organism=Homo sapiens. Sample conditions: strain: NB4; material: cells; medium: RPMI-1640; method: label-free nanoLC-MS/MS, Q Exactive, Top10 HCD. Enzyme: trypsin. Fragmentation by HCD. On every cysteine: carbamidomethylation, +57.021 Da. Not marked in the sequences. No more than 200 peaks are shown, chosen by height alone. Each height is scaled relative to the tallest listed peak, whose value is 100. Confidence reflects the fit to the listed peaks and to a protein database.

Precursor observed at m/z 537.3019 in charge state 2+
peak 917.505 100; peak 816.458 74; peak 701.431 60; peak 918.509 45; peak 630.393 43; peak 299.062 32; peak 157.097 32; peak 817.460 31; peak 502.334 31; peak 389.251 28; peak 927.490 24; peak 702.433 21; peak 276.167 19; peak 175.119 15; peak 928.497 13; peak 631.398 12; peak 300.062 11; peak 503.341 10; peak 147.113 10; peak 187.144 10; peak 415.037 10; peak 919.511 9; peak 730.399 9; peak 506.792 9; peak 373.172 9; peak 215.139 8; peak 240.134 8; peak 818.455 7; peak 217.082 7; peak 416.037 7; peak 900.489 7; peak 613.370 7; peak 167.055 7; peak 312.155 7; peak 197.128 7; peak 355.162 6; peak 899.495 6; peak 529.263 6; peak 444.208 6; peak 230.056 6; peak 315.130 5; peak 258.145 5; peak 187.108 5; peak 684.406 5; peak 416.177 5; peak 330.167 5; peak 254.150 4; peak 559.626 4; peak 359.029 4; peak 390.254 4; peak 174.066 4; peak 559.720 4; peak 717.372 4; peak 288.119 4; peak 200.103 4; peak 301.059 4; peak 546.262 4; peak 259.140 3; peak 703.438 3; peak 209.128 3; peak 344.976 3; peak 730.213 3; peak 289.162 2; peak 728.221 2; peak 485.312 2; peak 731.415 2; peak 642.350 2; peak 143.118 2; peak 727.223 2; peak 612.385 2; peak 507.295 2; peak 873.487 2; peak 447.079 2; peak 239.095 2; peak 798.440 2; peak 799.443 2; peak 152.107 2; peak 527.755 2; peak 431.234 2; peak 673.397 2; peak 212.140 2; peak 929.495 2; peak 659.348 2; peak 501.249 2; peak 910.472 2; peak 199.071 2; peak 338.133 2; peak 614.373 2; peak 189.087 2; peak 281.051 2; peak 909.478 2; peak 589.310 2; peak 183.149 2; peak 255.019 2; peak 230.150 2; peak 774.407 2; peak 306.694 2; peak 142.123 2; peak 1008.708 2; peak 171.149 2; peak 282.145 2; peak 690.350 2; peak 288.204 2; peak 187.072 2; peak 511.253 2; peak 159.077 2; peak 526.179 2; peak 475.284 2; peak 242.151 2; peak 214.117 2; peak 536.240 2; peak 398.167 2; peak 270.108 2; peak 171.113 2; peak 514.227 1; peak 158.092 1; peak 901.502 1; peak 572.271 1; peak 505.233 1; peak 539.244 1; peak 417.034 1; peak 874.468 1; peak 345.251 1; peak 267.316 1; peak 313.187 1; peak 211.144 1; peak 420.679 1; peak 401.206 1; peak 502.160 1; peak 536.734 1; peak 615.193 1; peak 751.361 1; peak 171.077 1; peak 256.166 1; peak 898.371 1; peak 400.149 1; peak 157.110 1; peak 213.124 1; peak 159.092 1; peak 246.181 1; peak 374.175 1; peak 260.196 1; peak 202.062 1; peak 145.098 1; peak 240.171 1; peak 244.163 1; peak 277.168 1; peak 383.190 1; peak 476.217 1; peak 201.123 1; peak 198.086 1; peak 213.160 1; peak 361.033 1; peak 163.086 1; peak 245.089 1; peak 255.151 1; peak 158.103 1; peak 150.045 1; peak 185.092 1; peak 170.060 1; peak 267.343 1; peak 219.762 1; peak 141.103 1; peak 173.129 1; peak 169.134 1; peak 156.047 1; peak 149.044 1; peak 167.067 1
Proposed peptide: [+43.0058]-LTDAQILTR
Chance of being right: 99%
Mods: carbamylation on the N-terminus; Formula: C45H80N14O16; Monoisotopic mass: 1072.5877 Da; Precursor error: +1.5 ppm; Intensity explained: 65%; Cleavages seen: 8 of 8; From protein: Replication factor C subunit 2 (RFC2, P35250); Protein's organism: Homo sapiens; Observed mass: 1072.589 Da
Annotation:
ion	m/z
b1	157.097
y1-H2O	157.110
y1-NH3	158.092
internal DA-CO	159.077
y1	175.119
internal DA	187.072
internal LT-CO	187.144
internal TD-CO	189.087
internal LT-H2O	197.128
internal TD-H2O	199.071
internal AQ	200.103
internal LT	215.139
internal TD	217.082
a2	230.150
b2-H2O	240.134
internal QI	242.151
b2	258.145
y2-NH3	259.140
internal TDA-H2O	270.108
y2	276.167
y2 isotope	277.168
internal TDA	288.119
y5-H2O++	306.694
internal AQI	313.187
internal DAQ	315.130
b3-H2O	355.162
b3	373.172
b3 isotope	374.175
y3	389.251
y3 isotope	390.254
internal TDAQ	416.177
b4	444.208
y4-NH3	485.312
y4	502.334
y4 isotope	503.341
b5	572.271
y5-H2O	612.385
y5-NH3	613.370
y5-NH3 isotope	614.373
y5	630.393
y5 isotope	631.398
y6-NH3	684.406
y6	701.431
y6 isotope	702.433
y6 2nd isotope	703.438
b7	798.440
b7 isotope	799.443
y7	816.458
y7 isotope	817.460
y8	917.505
y8 isotope	918.509
y8 2nd isotope	919.511